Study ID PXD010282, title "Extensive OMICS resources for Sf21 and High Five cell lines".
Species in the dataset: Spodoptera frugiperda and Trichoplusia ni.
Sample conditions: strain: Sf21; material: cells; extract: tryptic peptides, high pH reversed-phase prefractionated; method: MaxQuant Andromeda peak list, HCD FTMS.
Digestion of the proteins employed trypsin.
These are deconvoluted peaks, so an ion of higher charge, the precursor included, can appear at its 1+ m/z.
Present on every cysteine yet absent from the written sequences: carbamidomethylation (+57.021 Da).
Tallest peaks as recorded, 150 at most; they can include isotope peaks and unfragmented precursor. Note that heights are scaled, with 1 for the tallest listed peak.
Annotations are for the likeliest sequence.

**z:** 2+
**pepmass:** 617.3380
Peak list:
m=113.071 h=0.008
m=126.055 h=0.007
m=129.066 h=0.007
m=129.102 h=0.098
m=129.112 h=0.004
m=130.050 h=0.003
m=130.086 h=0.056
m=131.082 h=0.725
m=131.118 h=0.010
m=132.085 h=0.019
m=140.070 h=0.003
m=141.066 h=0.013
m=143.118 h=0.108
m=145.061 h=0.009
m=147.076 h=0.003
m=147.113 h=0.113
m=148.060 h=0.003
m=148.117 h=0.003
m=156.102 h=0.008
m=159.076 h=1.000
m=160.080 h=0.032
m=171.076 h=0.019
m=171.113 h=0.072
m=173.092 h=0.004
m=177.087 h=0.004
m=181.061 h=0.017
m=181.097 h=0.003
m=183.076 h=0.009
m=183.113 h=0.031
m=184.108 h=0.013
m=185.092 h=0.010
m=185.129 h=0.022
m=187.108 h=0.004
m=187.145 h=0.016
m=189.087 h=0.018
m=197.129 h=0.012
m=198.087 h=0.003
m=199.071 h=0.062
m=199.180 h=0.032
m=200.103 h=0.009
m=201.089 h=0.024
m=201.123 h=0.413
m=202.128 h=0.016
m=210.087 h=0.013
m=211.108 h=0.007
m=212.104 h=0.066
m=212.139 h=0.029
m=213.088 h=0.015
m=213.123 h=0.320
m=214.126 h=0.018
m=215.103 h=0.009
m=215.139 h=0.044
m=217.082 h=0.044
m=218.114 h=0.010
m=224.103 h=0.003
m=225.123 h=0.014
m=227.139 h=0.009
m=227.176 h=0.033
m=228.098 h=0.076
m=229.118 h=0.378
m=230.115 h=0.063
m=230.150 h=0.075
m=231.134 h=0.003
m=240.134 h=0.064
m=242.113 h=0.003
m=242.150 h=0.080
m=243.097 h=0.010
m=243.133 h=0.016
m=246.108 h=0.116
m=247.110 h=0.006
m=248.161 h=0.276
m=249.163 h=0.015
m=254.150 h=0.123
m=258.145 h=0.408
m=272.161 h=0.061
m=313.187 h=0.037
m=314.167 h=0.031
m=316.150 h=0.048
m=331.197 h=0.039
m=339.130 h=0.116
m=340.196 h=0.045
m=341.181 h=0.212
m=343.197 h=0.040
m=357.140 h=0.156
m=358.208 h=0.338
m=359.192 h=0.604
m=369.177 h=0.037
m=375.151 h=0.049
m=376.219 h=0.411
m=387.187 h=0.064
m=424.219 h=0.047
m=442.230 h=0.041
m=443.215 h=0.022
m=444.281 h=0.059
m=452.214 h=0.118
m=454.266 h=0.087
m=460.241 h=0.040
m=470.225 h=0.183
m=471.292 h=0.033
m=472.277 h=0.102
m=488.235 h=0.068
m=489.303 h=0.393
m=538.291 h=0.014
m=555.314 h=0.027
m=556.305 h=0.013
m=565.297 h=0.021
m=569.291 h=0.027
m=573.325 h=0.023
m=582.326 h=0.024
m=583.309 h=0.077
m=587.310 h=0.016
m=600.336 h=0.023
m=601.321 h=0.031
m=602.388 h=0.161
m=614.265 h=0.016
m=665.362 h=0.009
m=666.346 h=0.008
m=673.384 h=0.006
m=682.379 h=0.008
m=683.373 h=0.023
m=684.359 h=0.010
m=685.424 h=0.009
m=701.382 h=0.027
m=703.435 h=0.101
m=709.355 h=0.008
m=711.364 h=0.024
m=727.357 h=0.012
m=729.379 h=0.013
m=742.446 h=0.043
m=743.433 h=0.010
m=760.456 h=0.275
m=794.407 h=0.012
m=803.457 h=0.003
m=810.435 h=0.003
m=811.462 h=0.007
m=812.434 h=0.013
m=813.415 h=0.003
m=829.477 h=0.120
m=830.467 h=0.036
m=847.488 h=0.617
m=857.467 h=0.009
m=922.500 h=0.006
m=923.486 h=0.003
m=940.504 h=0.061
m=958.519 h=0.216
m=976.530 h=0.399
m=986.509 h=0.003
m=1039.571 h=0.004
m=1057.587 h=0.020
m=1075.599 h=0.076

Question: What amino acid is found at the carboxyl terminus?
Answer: The residue is lysine (K).

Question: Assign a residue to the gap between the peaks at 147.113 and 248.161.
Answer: The gap amounts to 101.048; the matching residue is threonine (T) at residue mass 101.048.

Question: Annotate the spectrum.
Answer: 159.076 -> b2, 131.082 -> a2, 847.488 -> y8, 359.192 -> y3-NH3, 201.123 -> int VE-CO, 376.219 -> y3, 258.145 -> b3, 976.530 -> y9, 489.303 -> y4, 229.118 -> int VE, 358.208 -> y3-H2O, 248.161 -> y2, 760.456 -> y7, 958.519 -> y9-H2O, 602.388 -> y5, 254.150 -> int GTL-H2O, 829.477 -> y8-H2O, 246.108 -> int SGT, 147.113 -> y1, 143.118 -> int AV-CO, 472.277 -> y4-NH3, 703.435 -> y6, 129.102 -> y1-H2O, 242.150 -> int IQ, 228.098 -> int SGT-H2O, 1075.599 -> y10, 230.150 -> a3, 171.113 -> int AV, 212.104 -> int QT-H2O, 240.134 -> b3-H2O, 387.187 -> b4, 230.115 -> int QT, 199.071 -> int ES-H2O, 272.161 -> int GTL, 130.086 -> y1-NH3, 375.151 -> int ESGT, 316.150 -> int VES, 217.082 -> int ES, 215.139 -> int TL, 742.446 -> y7-H2O, 343.197 -> int IQT, 369.177 -> b4-H2O, 830.467 -> y8-NH3, 227.176 -> int LI, 471.292 -> y4-H2O, 160.080 -> b2 iso1, 199.180 -> int LI-CO, 1057.587 -> y10-H2O, 132.085 -> a2 iso1, 189.087 -> int ES-CO, 202.128 -> int VE-CO iso1, 187.145 -> int TL-CO, 249.163 -> y2 iso1, 141.066 -> b2-H2O, 197.129 -> int TL-H2O, 727.357 -> b8-H2O, 743.433 -> y7-NH3, 685.424 -> y6-H2O, 145.061 -> int SG, 211.108 -> int VE-H2O, 247.110 -> int SGT iso1, 231.134 -> y2-NH3, 986.509 -> b10, 148.117 -> y1 iso1

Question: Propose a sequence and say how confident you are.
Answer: SAVESGTLIQTK
How sure: high
Competing matches: none